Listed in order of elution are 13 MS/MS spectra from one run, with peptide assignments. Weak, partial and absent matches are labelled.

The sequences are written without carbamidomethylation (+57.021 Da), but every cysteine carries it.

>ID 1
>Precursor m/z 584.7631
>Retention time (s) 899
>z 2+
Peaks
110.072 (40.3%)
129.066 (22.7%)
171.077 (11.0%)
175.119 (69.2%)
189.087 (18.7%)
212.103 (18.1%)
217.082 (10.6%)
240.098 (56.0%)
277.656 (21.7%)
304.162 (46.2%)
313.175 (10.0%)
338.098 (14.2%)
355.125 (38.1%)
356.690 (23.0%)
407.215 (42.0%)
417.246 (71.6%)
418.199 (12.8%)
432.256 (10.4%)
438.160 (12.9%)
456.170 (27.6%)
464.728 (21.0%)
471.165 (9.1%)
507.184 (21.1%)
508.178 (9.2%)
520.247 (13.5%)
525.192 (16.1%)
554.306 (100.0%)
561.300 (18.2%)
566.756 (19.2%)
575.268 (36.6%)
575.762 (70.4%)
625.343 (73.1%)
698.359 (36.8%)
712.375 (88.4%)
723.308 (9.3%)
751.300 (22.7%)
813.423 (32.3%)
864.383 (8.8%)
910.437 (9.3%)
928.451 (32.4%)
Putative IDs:
1. DW(diox)HHEVSAR (65%)
Peak assignments: imm(H) (110.072) | y1+ (175.119) | y4+ (432.256) | b3+ (471.165) | y5+ (561.300) | y6+ (698.359)

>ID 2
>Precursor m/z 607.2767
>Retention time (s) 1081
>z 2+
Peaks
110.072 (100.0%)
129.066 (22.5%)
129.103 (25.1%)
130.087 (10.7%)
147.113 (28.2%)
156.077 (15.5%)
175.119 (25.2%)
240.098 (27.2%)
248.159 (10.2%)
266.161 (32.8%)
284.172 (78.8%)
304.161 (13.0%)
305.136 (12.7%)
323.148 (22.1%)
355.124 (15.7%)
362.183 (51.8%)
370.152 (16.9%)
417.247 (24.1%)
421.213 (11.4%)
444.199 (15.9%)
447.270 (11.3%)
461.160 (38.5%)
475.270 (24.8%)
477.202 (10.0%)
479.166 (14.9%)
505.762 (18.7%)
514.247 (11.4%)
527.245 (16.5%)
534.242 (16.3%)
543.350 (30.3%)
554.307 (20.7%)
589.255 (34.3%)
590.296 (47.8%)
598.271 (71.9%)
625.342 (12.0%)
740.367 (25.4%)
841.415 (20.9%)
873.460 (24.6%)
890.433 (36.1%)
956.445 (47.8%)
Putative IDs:
1. EQDTS(fo)AHLER (90%)
Monoisotopic mass: 1212.5371 Da
Precursor mass error: +1.4 ppm
Cleavages seen: 8 of 9
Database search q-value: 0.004
Order not shown by the fragments: E1-Q2
Peak assignments: imm(H) (110.072) | y1+ (175.119) | b2-H2O+ (240.098) | y2+ (304.161) | b3-H2O+ (355.124) | y3+ (417.247) | y7++ (421.213) | y9-NH3++ (534.242) | y4+ (554.307) | p-H2O++ (598.271) | y5+ (625.342) | y6+ (740.367) | y7+ (841.415) | y8+ (956.445)

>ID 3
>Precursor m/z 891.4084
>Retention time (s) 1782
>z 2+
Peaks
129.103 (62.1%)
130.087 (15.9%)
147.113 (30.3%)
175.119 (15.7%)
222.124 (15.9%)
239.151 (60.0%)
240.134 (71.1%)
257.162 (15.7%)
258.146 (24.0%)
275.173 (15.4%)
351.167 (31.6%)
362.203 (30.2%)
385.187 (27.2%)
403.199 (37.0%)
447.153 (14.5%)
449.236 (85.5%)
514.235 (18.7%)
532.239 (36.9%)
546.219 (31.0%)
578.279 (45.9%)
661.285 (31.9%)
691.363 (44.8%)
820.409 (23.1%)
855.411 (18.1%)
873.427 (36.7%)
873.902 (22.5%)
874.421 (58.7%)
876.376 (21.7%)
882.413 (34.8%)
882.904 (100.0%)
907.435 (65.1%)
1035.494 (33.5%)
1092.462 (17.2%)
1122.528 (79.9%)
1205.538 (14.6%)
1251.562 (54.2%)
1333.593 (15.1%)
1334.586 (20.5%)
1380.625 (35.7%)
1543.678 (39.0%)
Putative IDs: none found

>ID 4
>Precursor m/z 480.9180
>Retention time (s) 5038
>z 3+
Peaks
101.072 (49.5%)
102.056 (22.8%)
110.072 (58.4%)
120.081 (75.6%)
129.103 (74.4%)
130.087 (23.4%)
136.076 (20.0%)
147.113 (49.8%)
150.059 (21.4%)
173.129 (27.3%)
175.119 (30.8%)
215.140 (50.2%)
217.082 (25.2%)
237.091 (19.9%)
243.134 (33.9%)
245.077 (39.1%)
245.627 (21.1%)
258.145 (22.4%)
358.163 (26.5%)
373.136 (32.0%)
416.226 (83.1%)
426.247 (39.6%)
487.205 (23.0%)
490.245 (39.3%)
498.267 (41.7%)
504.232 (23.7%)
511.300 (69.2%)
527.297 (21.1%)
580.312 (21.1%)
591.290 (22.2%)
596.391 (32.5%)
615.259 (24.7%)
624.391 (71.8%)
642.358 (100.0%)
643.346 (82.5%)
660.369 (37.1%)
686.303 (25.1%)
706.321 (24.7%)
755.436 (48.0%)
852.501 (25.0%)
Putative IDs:
1. IEDEQALGS(-h2o)QLQK (80%)
Peak assignments: imm(Q) (101.072) | imm(E) (102.056) | y1-H2O+ (129.103) | y1-NH3+ (130.087) | y1+ (147.113) | a2+ (215.140) | b2+ (243.134) | y2-NH3+ (258.145) | b3+ (358.163) | int DEQ (373.136) | b4+ (487.205) | y11-NH3++ (591.290) | b5+ (615.259) | y6+ (642.358) | b6+ (686.303) | y7+ (755.436)

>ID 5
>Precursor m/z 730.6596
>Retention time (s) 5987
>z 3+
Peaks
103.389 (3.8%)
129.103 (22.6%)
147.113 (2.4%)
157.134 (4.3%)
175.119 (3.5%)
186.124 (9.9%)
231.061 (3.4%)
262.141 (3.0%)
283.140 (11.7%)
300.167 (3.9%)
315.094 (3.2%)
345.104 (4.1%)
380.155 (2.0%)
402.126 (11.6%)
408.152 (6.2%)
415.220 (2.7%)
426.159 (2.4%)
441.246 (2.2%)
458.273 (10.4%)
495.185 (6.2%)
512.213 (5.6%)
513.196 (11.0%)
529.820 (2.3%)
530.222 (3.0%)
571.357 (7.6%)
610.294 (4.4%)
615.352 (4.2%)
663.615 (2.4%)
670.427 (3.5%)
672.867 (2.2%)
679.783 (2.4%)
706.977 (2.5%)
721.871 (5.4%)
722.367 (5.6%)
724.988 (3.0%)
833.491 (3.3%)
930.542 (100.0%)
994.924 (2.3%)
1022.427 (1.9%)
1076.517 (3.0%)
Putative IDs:
1. ALQEAHQQALDDLQAEEDK plus a calcium ion in place of two protons (+37.947 Da), site not determined (40%)
Peak assignments: y1-H2O+ (129.103) | y1+ (147.113) | a2+ (157.134) | y2+ (262.141) | b12++ (679.783) | y18+++ (706.977) | p-NH3+++ (724.988) | y17-NH3++ (994.924) | b18++ (1022.427)

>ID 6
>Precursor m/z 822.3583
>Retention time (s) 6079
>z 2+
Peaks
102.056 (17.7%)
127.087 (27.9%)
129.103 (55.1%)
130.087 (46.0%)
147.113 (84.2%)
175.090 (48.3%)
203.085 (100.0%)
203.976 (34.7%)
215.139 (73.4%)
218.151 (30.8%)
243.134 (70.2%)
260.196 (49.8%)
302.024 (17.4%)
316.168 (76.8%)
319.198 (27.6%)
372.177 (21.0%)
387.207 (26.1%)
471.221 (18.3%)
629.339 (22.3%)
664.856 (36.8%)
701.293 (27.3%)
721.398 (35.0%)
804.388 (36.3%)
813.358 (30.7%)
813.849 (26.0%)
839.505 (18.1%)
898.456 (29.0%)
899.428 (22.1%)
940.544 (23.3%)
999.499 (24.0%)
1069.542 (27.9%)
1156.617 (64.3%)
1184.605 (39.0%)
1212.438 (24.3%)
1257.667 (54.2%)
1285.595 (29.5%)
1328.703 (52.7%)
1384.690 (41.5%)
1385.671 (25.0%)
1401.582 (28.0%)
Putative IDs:
1. LEDEEEMNAELTAK with a sodium ion in place of a proton (+21.982 Da); the site is not settled (40%)
Peak assignments: imm(E) (102.056) | y1-H2O+ (129.103) | y1-NH3+ (130.087) | y1+ (147.113) | a2+ (215.139) | y2+ (218.151) | b2+ (243.134) | y3+ (319.198) | y12++ (701.293) | p-H2O++ (813.358) | p-NH3++ (813.849) | y8+ (899.428) | b10+ (1212.438) | y12+ (1401.582)

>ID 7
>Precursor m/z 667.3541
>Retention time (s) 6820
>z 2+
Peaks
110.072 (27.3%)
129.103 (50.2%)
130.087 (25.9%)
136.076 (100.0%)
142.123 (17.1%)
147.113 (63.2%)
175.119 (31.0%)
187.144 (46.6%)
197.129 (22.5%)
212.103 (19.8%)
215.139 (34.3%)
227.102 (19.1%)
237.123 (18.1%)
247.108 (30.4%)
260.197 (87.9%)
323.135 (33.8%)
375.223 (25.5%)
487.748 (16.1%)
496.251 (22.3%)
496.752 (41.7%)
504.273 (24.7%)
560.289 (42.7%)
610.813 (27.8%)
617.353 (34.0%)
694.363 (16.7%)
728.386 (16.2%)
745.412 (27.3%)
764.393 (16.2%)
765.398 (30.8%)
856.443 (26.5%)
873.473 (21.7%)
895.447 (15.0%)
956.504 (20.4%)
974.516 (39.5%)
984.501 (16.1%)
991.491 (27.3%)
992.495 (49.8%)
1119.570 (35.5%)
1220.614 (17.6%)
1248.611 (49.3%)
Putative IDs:
1. LTYT(-h2o)QQLEDLK (75%)
Peak assignments: y1-H2O+ (129.103) | y1-NH3+ (130.087) | imm(Y) (136.076) | y1+ (147.113) | a2+ (187.144) | b2-H2O+ (197.129) | int T(-h2o)Q (212.103) | b2+ (215.139) | int YT(-h2o) (247.108) | y2+ (260.197) | y3+ (375.223) | y4+ (504.273) | y9++ (560.289) | y10++ (610.813) | y5+ (617.353) | y6-NH3+ (728.386) | y6+ (745.412) | y7-NH3+ (856.443) | y7+ (873.473) | y8+ (956.504) | y9+ (1119.570) | y10+ (1220.614)

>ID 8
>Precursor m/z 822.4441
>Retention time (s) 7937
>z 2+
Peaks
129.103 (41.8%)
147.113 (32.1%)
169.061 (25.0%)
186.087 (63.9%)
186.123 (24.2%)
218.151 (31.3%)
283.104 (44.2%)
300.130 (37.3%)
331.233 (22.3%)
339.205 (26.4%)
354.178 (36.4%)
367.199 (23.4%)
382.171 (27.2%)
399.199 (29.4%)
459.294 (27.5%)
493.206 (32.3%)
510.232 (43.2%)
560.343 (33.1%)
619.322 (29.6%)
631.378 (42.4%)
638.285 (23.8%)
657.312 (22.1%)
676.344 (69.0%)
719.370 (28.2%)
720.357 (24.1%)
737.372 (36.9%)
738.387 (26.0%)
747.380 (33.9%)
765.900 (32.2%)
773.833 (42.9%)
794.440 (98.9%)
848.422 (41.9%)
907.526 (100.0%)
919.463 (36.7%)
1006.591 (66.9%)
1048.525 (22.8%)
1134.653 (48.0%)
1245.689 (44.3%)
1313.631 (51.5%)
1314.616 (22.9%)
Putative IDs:
1. GQNVQ(-nh3)QVIYATGALAK (75%)
Peak assignments: y1-H2O+ (129.103) | y1+ (147.113) | b2-NH3+ (169.061) | b2+ (186.087) | y2+ (218.151) | b3-NH3+ (283.104) | b3+ (300.130) | y3+ (331.233) | b4-NH3+ (382.171) | b4+ (399.199) | y5+ (459.294) | b5-NH3+ (493.206) | b5+ (510.232) | y6+ (560.343) | y7+ (631.378) | b6+ (638.285) | y8+ (794.440) | y9+ (907.526) | y10+ (1006.591) | y11+ (1134.653) | y12+ (1245.689) | b13+ (1313.631)

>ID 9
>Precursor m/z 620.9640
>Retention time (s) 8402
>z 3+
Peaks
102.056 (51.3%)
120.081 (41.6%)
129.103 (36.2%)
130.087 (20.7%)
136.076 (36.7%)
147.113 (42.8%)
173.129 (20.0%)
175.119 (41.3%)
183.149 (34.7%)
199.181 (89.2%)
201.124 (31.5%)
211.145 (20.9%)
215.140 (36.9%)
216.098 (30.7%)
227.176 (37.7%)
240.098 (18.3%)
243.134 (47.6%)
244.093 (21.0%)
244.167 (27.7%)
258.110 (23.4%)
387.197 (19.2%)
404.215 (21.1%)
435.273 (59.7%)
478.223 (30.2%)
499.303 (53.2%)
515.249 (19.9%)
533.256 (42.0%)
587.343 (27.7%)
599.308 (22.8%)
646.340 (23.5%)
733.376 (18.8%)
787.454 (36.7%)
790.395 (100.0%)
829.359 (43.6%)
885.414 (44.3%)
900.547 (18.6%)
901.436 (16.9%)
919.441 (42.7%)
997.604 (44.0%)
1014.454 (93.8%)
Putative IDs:
1. LEQ(deam)QVDDLEGSLEQEK (55%)
2. LEQQ(deam)VDDLEGSLEQEK (45%)
Peak assignments, assuming the first: imm(E) (102.056) | y1-H2O+ (129.103) | y1-NH3+ (130.087) | y1+ (147.113) | a2+ (215.140) | b2+ (243.134) | y3+ (404.215) | y4-H2O+ (515.249) | y4+ (533.256) | b5+ (599.308) | y5+ (646.340) | y6+ (733.376) | y7+ (790.395) | b7+ (829.359) | y8-H2O+ (901.436) | y8+ (919.441)

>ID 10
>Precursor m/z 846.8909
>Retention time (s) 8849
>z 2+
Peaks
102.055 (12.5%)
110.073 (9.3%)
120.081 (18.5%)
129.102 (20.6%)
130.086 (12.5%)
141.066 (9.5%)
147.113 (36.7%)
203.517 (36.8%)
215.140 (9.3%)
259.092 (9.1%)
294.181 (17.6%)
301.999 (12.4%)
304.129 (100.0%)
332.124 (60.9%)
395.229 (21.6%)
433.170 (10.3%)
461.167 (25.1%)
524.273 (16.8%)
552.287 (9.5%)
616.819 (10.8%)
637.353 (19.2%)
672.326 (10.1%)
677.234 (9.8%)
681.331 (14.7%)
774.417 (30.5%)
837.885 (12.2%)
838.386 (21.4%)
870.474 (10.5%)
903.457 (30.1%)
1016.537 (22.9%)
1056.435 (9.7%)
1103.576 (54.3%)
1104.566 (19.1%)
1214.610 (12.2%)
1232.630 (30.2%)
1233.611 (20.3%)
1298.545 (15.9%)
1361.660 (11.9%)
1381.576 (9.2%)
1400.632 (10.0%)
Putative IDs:
1. N(-nh3)AYEESLEHLETFK (70%)
Peak assignments: imm(E) (102.055) | imm(H) (110.073) | imm(F) (120.081) | y1-H2O+ (129.102) | y1-NH3+ (130.086) | a2+ (141.066) | y1+ (147.113) | int EE (259.092) | y2+ (294.181) | a3+ (304.129) | b3+ (332.124) | y3+ (395.229) | a4+ (433.170) | b4+ (461.167) | y4+ (524.273) | y9++ (552.287) | y10++ (616.819) | y5+ (637.353) | y11-H2O++ (672.326) | b6+ (677.234) | y11++ (681.331) | y6+ (774.417) | p-H2O++ (837.885) | p-NH3++ (838.386) | y7+ (903.457) | y8+ (1016.537) | b9+ (1056.435) | y9+ (1103.576) | y10-H2O+ (1214.610) | y10+ (1232.630) | b11+ (1298.545) | y11+ (1361.660) | b12-H2O+ (1381.576)

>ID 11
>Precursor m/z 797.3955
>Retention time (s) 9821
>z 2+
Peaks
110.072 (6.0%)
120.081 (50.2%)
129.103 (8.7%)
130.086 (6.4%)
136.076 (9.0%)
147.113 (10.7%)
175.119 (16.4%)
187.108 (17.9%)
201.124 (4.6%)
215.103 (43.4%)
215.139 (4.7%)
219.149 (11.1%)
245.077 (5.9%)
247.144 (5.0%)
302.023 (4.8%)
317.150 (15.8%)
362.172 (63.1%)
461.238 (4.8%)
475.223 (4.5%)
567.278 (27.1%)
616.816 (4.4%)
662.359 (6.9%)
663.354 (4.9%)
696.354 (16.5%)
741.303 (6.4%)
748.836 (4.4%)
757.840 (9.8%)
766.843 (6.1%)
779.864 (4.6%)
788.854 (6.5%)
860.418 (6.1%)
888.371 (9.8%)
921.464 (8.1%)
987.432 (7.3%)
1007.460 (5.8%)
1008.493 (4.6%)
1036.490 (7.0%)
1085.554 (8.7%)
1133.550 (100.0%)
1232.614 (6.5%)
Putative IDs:
1. DVFVPDDK(fo)QEFVK (85%)
Monoisotopic mass: 1592.7722 Da
Precursor mass error: +2.6 ppm
Cleavages seen: 6 of 12
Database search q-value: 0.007
Taxon: Homo sapiens
Order not shown by the fragments: D1-V2, D7-V12
Peak assignments: imm(F) (120.081) | y1-H2O+ (129.103) | y1-NH3+ (130.086) | y1+ (147.113) | a2+ (187.108) | b2+ (215.103) | int VF-CO (219.149) | int VF (247.144) | b3+ (362.172) | b4+ (461.238) | y9++ (567.278) | y10++ (616.816) | int PDDK(fo)QE (741.303) | y7+ (921.464) | y8+ (1036.490) | y9+ (1133.550) | y10+ (1232.614)

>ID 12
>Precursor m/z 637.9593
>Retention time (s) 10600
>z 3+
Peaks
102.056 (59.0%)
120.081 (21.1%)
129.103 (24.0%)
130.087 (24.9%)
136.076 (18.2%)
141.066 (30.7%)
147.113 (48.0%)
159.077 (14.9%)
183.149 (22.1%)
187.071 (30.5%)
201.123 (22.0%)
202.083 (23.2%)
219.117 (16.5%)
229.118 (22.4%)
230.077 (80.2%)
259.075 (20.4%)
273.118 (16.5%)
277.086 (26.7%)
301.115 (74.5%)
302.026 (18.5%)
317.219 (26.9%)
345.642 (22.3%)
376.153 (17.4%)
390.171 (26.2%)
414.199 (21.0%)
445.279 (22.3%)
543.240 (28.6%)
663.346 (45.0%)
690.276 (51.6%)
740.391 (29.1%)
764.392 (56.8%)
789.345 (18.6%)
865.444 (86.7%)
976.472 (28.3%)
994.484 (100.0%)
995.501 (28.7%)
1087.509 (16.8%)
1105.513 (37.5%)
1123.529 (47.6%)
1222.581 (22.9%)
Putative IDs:
1. NDALEM(ox)VEETTW(diox)QGLK (90%)
Monoisotopic mass: 1910.8568 Da
Precursor mass error: -0.4 ppm
Cleavages seen: 13 of 15
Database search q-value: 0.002
Taxon: Homo sapiens
Order not shown by the fragments: N1-D2, G14-L15
Peak assignments: imm(E) (102.056) | y1-H2O+ (129.103) | y1-NH3+ (130.087) | y1+ (147.113) | int DA-CO (159.077) | int DA (187.071) | int VE-CO (201.123) | a2+ (202.083) | int VE (229.118) | b2+ (230.077) | int EM(ox)-H2O (259.075) | a3+ (273.118) | int EM(ox) (277.086) | b3+ (301.115) | y3+ (317.219) | int EM(ox)V (376.153) | int LEM(ox) (390.171) | b4+ (414.199) | y4+ (445.279) | b5+ (543.240) | y5+ (663.346) | b6+ (690.276) | y6+ (764.392) | b7+ (789.345) | y7+ (865.444) | y8-H2O+ (976.472) | y8+ (994.484) | y9-H2O+ (1105.513) | y9+ (1123.529)

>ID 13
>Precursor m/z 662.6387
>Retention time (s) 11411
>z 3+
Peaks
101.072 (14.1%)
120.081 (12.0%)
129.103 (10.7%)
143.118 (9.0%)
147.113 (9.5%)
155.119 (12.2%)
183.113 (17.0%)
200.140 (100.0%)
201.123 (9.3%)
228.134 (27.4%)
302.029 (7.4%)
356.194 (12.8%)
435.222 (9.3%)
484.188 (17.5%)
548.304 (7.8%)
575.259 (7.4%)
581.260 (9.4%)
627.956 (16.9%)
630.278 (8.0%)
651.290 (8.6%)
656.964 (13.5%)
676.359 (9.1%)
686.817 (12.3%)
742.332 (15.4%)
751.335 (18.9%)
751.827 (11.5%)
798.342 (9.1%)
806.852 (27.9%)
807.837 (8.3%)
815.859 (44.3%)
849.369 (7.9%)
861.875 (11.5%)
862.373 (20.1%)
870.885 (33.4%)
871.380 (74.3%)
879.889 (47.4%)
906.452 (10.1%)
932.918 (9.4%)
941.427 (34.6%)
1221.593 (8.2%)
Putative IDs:
1. NLQEEISDLTEQLGSSGK with a calcium ion in place of two protons (+37.947 Da) (unlocalised) (90%)
Taxon: Homo sapiens
Peak assignments: imm(Q) (101.072) | y1-H2O+ (129.103) | y1+ (147.113) | int IS-H2O (183.113) | a2+ (200.140) | int IS (201.123) | b2+ (228.134) | b3+ (356.194) | y5+ (435.222) | y6+ (548.304) | y12++ (630.278) | p-NH3+++ (656.964) | y7+ (676.359) | y13++ (686.817) | y14-H2O++ (742.332) | y14++ (751.335) | y15-H2O++ (806.852) | y15++ (815.859) | y16-H2O++ (870.885) | y16-NH3++ (871.380) | y16++ (879.889) | y9+ (906.452)

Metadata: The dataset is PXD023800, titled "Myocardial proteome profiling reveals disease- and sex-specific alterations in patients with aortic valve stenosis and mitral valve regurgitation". Sample organism: Homo sapiens. Sample conditions: run type: pooled QC; method: Q Exactive HF-X, label-free data-dependent acquisition, unfractionated. Protease: trypsin. Peptides were fragmented with HCD.